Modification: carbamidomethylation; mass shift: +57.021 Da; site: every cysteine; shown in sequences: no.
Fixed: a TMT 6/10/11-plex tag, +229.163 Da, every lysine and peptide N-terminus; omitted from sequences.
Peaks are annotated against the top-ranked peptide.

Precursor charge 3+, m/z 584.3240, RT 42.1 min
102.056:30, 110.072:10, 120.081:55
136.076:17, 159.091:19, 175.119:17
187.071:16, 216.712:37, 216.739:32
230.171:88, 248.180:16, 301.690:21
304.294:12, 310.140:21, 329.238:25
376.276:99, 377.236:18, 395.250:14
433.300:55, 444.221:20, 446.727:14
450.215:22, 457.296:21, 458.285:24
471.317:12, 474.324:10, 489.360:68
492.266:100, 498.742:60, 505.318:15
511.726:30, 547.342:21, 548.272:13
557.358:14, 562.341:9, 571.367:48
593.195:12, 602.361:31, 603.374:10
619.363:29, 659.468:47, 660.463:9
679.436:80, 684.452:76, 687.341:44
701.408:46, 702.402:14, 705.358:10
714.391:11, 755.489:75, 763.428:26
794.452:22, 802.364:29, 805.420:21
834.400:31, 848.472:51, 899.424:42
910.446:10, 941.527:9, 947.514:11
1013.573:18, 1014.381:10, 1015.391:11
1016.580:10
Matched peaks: intact tag = 230.171; b4 = 684.452; b5 = 755.489; y10++ = 498.742; b3 = 571.367; y7 = 687.341; y9 = 899.424; imm. E = 102.056; y8 = 802.364; b1 = 329.238; b2 = 458.285; y9++ = 450.215; int PPN[Deamidated] = 310.140; y4 = 444.221; y1 = 175.119
Putative peptide: VEILAPPN[Deamidated]GSVPGDR - 99%
Modifications: deamidation on N8
Formula: C74[13C]4H128N19[15N]O25
Error: +2.1 ppm
Bond coverage: 10 of 14
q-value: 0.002

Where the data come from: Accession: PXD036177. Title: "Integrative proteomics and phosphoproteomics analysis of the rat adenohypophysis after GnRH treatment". Organism(s): Rattus norvegicus. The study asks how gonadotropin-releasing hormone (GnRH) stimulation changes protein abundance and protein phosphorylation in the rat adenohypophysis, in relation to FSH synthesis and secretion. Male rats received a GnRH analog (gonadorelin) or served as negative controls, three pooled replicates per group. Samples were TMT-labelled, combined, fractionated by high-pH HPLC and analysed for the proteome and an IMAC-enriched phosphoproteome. Sample conditions: material: adenohypophysis; multiplexed conditions: negative control and GnRH (gonadorelin) treated. The digest was prepared with trypsin. Tandem mass spectra were obtained on Q Exactive HF by means of HCD fragmentation.